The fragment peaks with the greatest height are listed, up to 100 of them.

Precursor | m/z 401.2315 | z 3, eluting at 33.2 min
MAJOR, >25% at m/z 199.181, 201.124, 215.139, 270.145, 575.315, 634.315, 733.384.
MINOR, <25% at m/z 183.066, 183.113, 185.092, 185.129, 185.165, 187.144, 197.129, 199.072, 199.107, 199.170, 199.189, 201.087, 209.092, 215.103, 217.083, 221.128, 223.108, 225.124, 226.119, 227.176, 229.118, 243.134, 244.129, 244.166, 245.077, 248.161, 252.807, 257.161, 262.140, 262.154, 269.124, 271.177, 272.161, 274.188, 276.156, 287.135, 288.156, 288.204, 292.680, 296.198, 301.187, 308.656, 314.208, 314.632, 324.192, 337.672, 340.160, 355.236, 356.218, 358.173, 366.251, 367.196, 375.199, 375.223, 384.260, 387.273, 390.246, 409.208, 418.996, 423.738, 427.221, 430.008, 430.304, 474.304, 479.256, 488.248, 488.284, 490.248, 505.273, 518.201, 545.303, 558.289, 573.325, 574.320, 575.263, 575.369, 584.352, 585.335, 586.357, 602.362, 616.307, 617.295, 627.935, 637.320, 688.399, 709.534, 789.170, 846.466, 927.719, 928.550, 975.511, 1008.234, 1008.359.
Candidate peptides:
1. IIELVEDKSR: 99%
Modifications: none
Molecular formula: C52H92N14O18
Precursor error: +1.1 ppm
Share of listed intensity explained: 27%
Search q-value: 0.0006
Protein: Probable endonuclease 4 (nfo, Q8KFL0)
Taxon: Chlorobaculum tepidum
Order taken from the database: S9-R10
Fragment matches: {"262.154": "y_2", "390.246": "y_3", "505.273": "y_4", "634.315": "y_5", "733.384": "y_6", "367.196": "y_6^2", "846.466": "y_7", "423.738": "y_7^2", "975.511": "y_8", "227.176": "b_2", "356.218": "b_3", "488.248": "y_4-NH3", "616.307": "y_5-H2O", "617.295": "y_5-NH3", "308.656": "y_5-H2O^2", "479.256": "y_8-H2O^2", "199.181": "a_2"}

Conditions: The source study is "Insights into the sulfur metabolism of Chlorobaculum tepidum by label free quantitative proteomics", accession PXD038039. Organism(s): Chlorobaculum tepidum TLS. Experimental condition: material: extracellular sulfur globules; time: 40 hours post incubation. The protease here was trypsin. Fragmentation: HCD.